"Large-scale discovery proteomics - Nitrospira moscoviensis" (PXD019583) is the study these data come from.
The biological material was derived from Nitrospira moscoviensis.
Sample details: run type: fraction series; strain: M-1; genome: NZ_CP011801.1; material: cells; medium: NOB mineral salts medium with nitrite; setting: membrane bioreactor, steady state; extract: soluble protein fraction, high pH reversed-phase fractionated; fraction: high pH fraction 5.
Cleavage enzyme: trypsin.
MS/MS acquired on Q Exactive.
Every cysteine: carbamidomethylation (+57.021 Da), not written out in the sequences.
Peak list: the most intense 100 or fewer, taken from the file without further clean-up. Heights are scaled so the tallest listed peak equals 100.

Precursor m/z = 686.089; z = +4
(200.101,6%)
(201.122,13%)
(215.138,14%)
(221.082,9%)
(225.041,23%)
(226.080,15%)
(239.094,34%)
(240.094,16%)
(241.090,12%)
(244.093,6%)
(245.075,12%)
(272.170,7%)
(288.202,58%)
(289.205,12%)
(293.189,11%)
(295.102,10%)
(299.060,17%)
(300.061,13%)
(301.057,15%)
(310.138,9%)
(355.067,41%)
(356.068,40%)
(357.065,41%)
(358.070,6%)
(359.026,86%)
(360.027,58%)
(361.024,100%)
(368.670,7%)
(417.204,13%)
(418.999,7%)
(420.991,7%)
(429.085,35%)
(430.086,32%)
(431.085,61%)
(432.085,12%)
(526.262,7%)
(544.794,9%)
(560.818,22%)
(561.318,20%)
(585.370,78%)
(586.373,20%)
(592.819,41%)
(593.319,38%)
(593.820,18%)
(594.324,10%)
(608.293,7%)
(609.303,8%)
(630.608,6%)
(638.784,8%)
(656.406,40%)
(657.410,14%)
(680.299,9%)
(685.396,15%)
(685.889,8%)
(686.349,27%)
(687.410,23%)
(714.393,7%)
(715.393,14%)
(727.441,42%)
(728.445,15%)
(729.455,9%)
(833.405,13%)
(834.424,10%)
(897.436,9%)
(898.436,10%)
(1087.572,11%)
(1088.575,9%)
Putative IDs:
1. VTNNSSGEHGFLLTADENQAAPTVLR, 60%
Measured neutral mass: 2740.327 Da
Peak assignments:
b2: 201.122
y2: 288.202
y2 13C: 289.205
y5^2: 293.189
y5: 585.370
y5 13C: 586.373
y6: 656.406
y6 13C: 657.410
y7: 727.441
y7 13C: 728.445